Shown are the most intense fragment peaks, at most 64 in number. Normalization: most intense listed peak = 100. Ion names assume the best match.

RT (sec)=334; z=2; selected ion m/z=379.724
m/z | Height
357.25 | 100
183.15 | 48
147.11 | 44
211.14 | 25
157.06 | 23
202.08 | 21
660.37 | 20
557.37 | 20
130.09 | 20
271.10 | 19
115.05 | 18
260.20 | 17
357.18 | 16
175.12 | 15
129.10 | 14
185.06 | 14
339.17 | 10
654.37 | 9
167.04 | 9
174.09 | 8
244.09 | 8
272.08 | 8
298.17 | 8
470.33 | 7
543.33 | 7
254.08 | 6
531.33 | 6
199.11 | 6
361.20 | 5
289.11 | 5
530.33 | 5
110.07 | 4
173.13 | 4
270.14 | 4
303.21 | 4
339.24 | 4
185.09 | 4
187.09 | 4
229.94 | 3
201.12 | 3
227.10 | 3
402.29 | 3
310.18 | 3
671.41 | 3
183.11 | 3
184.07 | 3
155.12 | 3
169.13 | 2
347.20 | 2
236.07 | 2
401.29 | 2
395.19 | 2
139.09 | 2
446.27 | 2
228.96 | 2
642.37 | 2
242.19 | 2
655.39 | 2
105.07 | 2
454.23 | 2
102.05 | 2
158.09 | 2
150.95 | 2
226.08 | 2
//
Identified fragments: 147.11 (y1 +K); 260.20 (y2 +I); 357.25 (y3 +P); 470.33 (y4 +L); 557.37 (y5 +S); 671.41 (y6 +N); 202.08 (b2 +SN); 289.11 (b3 +S); 129.10 (y1-H2O); 130.09 (y1-NH3); 242.19 (y2-H2O); 339.24 (y3-H2O); 184.07 (b2-H2O); 185.06 (b2-NH3); 271.10 (b3-H2O); 272.08 (b3-NH3); 174.09 (a2); 173.13 (internal SL-CO); 183.11 (internal SL-H2O); 183.15 (internal LP-CO); 201.12 (internal SL); 211.14 (internal LP); 298.17 (internal SLP)
Match: SNSLPIK
How sure: firm
Modified residues: none
Elemental formula: C33H59N9O11
Explained intensity: 63%
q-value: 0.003
Neutral mass: 757.433 Da
Stretches of unproven order: none

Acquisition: Conditions of this sample: material: cells. The digest was prepared with trypsin. Instrument of acquisition: Orbitrap Fusion Lumos.